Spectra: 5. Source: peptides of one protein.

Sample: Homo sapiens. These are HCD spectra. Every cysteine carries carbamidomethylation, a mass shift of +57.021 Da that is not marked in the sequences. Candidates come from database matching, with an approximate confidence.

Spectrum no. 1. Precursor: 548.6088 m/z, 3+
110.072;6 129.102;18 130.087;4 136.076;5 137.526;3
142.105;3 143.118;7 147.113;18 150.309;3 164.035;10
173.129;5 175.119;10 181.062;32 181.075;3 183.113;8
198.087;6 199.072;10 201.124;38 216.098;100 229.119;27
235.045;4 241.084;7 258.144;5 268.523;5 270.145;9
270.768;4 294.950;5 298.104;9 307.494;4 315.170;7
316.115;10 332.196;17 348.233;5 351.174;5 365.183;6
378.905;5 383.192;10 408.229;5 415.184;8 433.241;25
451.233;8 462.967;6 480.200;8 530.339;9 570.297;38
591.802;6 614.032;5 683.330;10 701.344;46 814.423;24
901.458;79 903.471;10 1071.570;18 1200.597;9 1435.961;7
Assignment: SQVEEGLSIMHTGQK
Certainty: 0.99
Matched peaks: immonium H at 110.072; y1-H2O at 129.102; y1-NH3 at 130.087; y1 at 147.113; int. LS-CO at 173.129; int. LS-H2O at 183.113; b2-H2O at 198.087; b2-NH3 at 199.072; int. LS at 201.124; b2 at 216.098; int. VE at 229.119; y2-NH3 at 258.144; int. EEG-H2O at 298.104; b3 at 315.170; int. EEG at 316.115; y3 at 332.196; y6++ at 351.174; int. VEEG at 415.184; y4 at 433.241; y8++ at 451.233; y5 at 570.297; y11-H2O++ at 591.802; y6-H2O at 683.330; y6 at 701.344; y7 at 814.423; y8 at 901.458; y10 at 1071.570; y11 at 1200.597

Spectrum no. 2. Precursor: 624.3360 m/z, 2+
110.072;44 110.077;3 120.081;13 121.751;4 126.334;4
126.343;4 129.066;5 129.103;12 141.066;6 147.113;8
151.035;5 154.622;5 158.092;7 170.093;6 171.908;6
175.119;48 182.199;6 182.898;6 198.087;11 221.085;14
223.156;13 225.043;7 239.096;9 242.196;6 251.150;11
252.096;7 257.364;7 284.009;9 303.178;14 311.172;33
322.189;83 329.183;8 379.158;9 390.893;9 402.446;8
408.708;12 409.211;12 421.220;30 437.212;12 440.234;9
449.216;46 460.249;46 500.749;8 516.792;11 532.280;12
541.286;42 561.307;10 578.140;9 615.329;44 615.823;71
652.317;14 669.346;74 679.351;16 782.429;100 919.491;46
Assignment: QSLHLQTHQR
Certainty: 0.99
Matched peaks: immonium H at 110.072; y1-NH3 at 158.092; y1 at 175.119; b2-H2O at 198.087; int. LH-CO at 223.156; int. LH at 251.150; y2 at 303.178; b3-H2O at 311.172; b3 at 329.183; y3 at 440.234; b4-NH3 at 449.216; y7++ at 460.249; y8++ at 516.792; y4 at 541.286; p-H2O++ at 615.329; p-NH3++ at 615.823; y5-NH3 at 652.317; y5 at 669.346; y6 at 782.429; y7 at 919.491

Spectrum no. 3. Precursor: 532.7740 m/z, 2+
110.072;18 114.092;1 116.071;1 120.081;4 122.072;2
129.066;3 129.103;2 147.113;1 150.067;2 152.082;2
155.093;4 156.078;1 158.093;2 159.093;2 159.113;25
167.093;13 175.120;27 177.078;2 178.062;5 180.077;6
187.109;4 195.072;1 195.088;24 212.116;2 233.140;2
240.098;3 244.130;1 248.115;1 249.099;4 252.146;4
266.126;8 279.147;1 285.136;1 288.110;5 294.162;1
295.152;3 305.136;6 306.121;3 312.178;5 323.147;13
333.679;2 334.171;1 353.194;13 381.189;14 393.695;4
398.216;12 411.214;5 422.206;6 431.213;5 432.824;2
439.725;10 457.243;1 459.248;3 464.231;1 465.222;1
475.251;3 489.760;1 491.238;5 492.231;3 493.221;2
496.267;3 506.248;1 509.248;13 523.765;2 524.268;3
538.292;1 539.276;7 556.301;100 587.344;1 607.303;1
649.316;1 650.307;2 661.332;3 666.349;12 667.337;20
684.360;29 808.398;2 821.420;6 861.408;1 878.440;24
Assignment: SVGHQPFHR
Certainty: 0.99
Matched peaks: immonium H at 110.072; immonium F at 120.081; y1-NH3 at 158.093; a2 at 159.113; int. GH-CO at 167.093; y1 at 175.120; b2 at 187.109; int. GH at 195.088; b3 at 244.130; int. HQ at 266.126; int. FH at 285.136; y2-NH3 at 295.152; y2 at 312.178; int. GHQ at 323.147; y5-NH3++ at 334.171; a4 at 353.194; b4 at 381.189; y6++ at 411.214; y7-NH3++ at 431.213; y7++ at 439.725; y3 at 459.248; b5-H2O at 491.238; b5 at 509.248; p-H2O++ at 523.765; y4-H2O at 538.292; y4-NH3 at 539.276; y4 at 556.301; y5-NH3 at 667.337; y5 at 684.360; y6 at 821.420; y7-NH3 at 861.408; y7 at 878.440

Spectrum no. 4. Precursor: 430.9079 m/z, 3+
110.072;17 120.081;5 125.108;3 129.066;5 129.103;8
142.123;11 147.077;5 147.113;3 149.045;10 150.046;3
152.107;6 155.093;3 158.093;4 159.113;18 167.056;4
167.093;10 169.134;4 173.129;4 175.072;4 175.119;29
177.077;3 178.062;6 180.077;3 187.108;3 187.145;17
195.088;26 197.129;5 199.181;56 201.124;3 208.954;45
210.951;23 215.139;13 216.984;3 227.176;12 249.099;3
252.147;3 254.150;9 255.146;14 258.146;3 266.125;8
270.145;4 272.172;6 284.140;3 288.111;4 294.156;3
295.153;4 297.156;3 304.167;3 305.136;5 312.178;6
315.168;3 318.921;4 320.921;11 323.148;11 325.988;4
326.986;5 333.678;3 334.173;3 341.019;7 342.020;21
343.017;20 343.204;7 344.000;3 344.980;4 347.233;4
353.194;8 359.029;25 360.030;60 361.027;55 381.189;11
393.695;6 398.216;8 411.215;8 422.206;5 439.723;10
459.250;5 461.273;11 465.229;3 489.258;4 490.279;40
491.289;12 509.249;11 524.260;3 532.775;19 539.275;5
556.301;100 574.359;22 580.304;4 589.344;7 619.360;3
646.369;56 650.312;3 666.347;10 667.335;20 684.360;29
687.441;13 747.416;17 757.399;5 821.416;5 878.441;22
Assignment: LLSVGHQPFHR
Certainty: 0.99
Matched peaks: immonium H at 110.072; immonium F at 120.081; y1-NH3 at 158.093; y1 at 175.119; a2 at 199.181; b2 at 227.176; int. VGH at 294.156; y2-NH3 at 295.153; y2 at 312.178; int. GHQ at 323.148; y5-NH3++ at 334.173; int. SVGH at 381.189; y6++ at 411.215; y7++ at 439.723; y3 at 459.250; y8++ at 489.258; y9-NH3++ at 524.260; y9++ at 532.775; y4-NH3 at 539.275; y4 at 556.301; b6-H2O at 589.344; y5-NH3 at 667.335; y5 at 684.360; y6 at 821.416; y7 at 878.441

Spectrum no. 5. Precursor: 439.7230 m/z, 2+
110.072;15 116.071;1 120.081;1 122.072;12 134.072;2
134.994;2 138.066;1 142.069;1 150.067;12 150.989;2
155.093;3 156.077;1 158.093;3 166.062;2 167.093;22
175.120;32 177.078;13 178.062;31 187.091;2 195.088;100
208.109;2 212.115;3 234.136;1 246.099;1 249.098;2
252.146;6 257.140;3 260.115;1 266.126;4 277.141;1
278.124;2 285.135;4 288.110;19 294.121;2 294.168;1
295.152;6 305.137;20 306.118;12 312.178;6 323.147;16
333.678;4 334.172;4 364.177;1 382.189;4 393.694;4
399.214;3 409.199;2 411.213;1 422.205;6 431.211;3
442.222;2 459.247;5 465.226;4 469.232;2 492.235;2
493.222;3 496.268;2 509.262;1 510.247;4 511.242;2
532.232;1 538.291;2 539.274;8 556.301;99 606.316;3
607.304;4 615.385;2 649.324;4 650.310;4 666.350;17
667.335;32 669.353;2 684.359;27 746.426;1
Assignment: GHQPFHR
Certainty: 0.99
Matched peaks: immonium H at 110.072; immonium F at 120.081; y1-NH3 at 158.093; a2 at 167.093; y1 at 175.120; b2-H2O at 177.078; b2 at 195.088; int. FH-CO at 257.140; int. HQ at 266.126; int. FH at 285.135; y2-H2O at 294.168; a3 at 295.152; b3-H2O at 305.137; b3-NH3 at 306.118; y2 at 312.178; b3 at 323.147; y5-NH3++ at 334.172; int. PFH at 382.189; y6++ at 411.213; p-NH3++ at 431.211; y3-NH3 at 442.222; y3 at 459.247; int. HQPF at 510.247; y4-H2O at 538.291; y4-NH3 at 539.274; y4 at 556.301; y5-NH3 at 667.335; y5 at 684.359

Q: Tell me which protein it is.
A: Zinc finger protein 223 (ZNF223, Q9UK11).

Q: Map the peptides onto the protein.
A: LLSVGHQPFHR (44-54), SVGHQPFHR (46-54), GHQPFHR (48-54), SQVEEGLSIMHTGQK (132-146), QSLHLQTHQR (215-224).

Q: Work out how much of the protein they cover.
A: 36 of 482 residues; coverage 7%.